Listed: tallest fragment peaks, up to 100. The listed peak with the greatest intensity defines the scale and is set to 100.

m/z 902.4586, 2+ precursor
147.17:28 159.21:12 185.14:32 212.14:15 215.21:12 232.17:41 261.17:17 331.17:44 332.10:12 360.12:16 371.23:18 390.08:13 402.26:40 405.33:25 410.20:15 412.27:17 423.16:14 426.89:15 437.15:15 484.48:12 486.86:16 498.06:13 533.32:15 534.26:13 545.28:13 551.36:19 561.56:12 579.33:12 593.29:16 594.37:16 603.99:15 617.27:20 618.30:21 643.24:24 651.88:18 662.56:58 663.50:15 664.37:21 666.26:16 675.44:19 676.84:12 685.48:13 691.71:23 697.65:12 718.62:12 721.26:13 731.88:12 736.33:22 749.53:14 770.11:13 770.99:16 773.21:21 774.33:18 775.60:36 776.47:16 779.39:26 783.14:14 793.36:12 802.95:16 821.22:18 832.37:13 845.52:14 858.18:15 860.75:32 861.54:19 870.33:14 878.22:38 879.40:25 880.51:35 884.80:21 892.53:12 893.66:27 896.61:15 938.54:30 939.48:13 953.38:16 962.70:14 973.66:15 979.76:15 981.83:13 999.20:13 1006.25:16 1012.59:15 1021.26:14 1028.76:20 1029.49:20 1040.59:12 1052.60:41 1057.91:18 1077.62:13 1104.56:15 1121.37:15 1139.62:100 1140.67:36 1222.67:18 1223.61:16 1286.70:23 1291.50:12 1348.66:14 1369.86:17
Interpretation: LAADFM(ox)SNYIFLAVGR
Confidence: 0.99
Alternative assignments: none close
Mods: oxidation on M6
Chemical formula: C83H126N20O23S
Precursor mass error: +0.1 ppm
Share of listed intensity explained: 30%
Cleavages seen: 11 of 15
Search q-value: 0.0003
Neutral mass: 1802.903 Da
Annotated peaks:
| m/z | ion |
|---|---|
| 232.17 | y2 |
| 331.17 | y3 |
| 402.26 | y4 |
| 662.56 | y6 |
| 775.60 | y7 |
| 938.54 | y8 |
| 1052.60 | y9 |
| 1139.62 | y10 |
| 1286.70 | y11 |
| 185.14 | b2 |
| 371.23 | b4 |
| 1029.49 | b9 |
| 893.66 | precursor-H2O^2 |
| 663.50 | y6 M+1 |
| 776.47 | y7 M+1 |
| 939.48 | y8 M+1 |
| 1140.67 | y10 M+1 |

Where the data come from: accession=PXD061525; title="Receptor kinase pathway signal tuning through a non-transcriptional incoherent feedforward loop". The sample under study is from Arabidopsis thaliana. Sample conditions: treatment: CLE45 peptide; material: seedlings; dose: 20 nM; time: 2 h treatment; extract: anti-GFP immunoprecipitate, MAKR5 gel band 60-100 kDa. The enzyme used for digestion was trypsin. Tandem mass spectra were obtained on Orbitrap Fusion. MS2 resolution: low (0.5 m/z tolerance).